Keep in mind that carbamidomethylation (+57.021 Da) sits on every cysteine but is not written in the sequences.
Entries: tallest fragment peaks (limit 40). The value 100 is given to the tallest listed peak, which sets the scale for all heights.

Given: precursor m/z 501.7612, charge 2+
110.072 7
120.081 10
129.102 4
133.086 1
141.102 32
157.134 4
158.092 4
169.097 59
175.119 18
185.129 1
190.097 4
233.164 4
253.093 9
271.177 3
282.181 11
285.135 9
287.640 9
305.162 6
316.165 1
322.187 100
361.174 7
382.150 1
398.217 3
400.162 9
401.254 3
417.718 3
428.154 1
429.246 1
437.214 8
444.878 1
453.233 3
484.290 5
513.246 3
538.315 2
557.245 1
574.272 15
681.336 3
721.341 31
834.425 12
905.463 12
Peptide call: PAIFHDFR - 0.99
Mods: none
Elemental formula: C48H67N13O11
Matched intensity: 93%
Cleavages seen: 7 of 7
Taxon: Homo sapiens
Residues whose order the peaks leave open: none
Fragment ions:
175.119  y1
322.187  y2
437.214  y3
574.272  y4
287.640  y4^2+
721.341  y5
361.174  y5^2+
834.425  y6
417.718  y6^2+
905.463  y7
453.233  y7^2+
169.097  b2
282.181  b3
429.246  b4
681.336  b6
158.092  y1-NH3
305.162  y2-NH3
557.245  y4-NH3
141.102  a2
401.254  a4
157.134  internal-AI-CO
185.129  internal-AI
253.093  internal-HD
285.135  internal-FH
398.217  internal-IFH
400.162  internal-FHD
513.246  internal-IFHD
110.072  H immonium
120.081  F immonium

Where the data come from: The sample was taken from Homo sapiens. Fragmented using HCD.